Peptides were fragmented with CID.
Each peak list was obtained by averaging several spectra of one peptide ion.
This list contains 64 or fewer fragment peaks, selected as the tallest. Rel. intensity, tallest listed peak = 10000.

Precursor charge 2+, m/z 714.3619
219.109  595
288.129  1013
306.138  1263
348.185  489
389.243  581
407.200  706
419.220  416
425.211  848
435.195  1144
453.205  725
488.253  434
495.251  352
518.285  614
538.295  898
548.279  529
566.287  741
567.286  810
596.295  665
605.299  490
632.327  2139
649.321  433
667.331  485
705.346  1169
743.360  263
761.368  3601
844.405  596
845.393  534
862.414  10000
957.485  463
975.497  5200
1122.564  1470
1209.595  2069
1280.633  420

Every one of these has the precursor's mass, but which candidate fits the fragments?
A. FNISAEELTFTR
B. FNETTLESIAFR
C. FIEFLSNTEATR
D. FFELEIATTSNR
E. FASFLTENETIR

E
Matches among the b and y ions: 1 for A, 1 for B, 1 for C, 3 for D and 16 for E.

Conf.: confident
Peaks accounted for: 219.11 = b2, 288.13 = b3-H2O, 306.14 = b3, 348.19 = internal SFL, 389.24 = y3, 419.22 = internal ASFL, 425.21 = a4, 435.20 = b4-H2O, 453.21 = b4, 488.25 = y8++, 518.29 = y4, 538.30 = a5, 548.28 = b5-H2O, 566.29 = b5, 596.30 = y10-H2O++, 605.30 = y10++, 632.33 = y5, 649.32 = b6-H2O, 667.33 = b6, 705.35 = precursor-H2O++, 743.36 = y6-H2O, 761.37 = y6, 844.41 = y7-H2O, 845.39 = y7-NH3, 862.41 = y7, 957.49 = y8-H2O, 975.50 = y8, 1122.56 = y9, 1209.60 = y10, 1280.63 = y11